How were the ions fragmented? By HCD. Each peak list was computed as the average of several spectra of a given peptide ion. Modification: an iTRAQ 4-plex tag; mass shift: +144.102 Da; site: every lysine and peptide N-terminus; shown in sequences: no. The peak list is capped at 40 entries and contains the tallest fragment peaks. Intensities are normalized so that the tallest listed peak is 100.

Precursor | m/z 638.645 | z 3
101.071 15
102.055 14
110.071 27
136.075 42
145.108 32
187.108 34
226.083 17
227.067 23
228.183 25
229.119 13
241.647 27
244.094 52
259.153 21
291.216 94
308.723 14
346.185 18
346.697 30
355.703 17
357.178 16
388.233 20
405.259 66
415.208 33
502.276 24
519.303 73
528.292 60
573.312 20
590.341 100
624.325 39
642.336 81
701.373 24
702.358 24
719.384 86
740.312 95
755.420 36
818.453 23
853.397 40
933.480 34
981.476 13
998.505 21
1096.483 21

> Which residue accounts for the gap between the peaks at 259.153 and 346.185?
Gap: 87.032 | Match: serine (S) | Residue mass: 87.032

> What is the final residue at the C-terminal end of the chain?
Lysine [K].

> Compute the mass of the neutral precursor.
With 1.00728 as the proton mass, (m/z − 1.00728) × 3 = 1912.913 Da.

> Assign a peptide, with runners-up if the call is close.
* NSS[Phospho]LNIQDVEANNK (confidence 0.95)

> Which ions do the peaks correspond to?
Q immonium at 101.071, E immonium at 102.055, tag ion at 145.108, internal VE at 229.119, internal QD at 244.094, b1 at 259.153, y1 at 291.216, b2 at 346.185, internal IQD at 357.178, y2-NH3 at 388.233, y2 at 405.259, b3-H3PO4 at 415.208, y3-NH3 at 502.276, y3 at 519.303, b4-H3PO4 at 528.292, y4-NH3 at 573.312, y4 at 590.341, b5-H3PO4 at 642.336, y11++ at 701.373, y5-NH3 at 702.358, y5 at 719.384, b5 at 740.312, b6-H3PO4 at 755.420, y6 at 818.453, b6 at 853.397, y7 at 933.480, b8-H3PO4 at 998.505, b8 at 1096.483

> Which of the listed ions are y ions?
y1, y2, y3, y4, y5, y6, y7 and y11.

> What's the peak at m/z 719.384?
m/z 719.384 corresponds to y5, i.e. the last 5 residues (EANNK), charge 1+.

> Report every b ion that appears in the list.
b1, b2, b5, b6 and b8.